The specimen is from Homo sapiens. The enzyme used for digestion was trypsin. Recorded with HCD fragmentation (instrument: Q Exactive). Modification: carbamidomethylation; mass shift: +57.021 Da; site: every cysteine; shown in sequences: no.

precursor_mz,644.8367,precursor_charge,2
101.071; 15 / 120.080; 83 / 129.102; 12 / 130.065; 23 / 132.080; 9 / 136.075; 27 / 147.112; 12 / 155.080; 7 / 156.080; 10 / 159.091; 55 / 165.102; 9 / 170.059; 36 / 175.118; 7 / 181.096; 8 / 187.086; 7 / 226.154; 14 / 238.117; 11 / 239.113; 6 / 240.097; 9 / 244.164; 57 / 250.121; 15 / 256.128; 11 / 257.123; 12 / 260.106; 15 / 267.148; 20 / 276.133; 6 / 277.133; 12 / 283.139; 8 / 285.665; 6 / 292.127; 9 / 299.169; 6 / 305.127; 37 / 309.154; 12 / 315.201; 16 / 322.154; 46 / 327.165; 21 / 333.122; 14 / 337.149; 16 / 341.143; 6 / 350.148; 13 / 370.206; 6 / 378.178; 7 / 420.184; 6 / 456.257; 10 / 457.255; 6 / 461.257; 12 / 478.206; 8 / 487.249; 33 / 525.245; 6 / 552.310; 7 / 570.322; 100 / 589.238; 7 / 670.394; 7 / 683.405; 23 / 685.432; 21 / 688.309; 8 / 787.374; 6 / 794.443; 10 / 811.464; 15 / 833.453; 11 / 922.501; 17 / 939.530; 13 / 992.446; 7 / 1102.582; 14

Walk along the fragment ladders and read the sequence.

With m/z 644.8367 and charge 2+, the precursor has a neutral mass of 1287.659 Da.

Stepping through the y ions from the C-terminus, beginning from water plus a proton (19.018):
y1 147.112: +128.094 = K
y2 244.164: +97.052 = P
y3 315.201: +71.037 = A
y(n) 570.322: +255.121 = a gap that this step does not resolve
y(n) 683.405: +113.083 = L/I
y(n) 811.464: +128.059 = Q
y(n) 939.530: +128.066 = Q
y(n) 1102.582: +163.052 = Y
From the final y ion to the full peptide (MH+): 186.08 = W

Start at 1.007 (a proton) and follow the b series from the N-terminus:
b2 350.148: +349.141 = a mass that would fit W + Y
b3 478.206: +128.058 = Q

From these steps alone: WYQQL<255.121>APK. Mass does not tell L from I, so L stands for either.

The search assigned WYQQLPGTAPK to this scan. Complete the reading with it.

Gap 255.121 -> PGT (255.122)
Whole peptide: calculated 1287.661 Da, measured 1287.659.

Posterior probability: 99%
Peak assignments: Q immonium = 101.071 | y1-H2O+ = 129.102 | Y immonium = 136.075 | y1+ = 147.112 | PG internal = 155.080 | W immonium = 159.091 | y2-H2O+ = 226.154 | PGT-H2O internal = 238.117 | y2+ = 244.164 | PGT internal = 256.128 | QQ internal = 257.123 | y6++ = 285.665 | YQ internal = 292.127 | y3+ = 315.201 | a2+ = 322.154 | PGTA internal = 327.165 | b2+ = 350.148 | QQL internal = 370.206 | YQQ internal = 420.184 | y9-H2O++ = 461.257 | b3+ = 478.206 | y6-H2O+ = 552.310 | y6+ = 570.322 | b4-NH3+ = 589.238 | y7+ = 683.405 | y8-NH3+ = 794.443 | y8+ = 811.464 | y9-NH3+ = 922.501 | y9+ = 939.530 | y10+ = 1102.582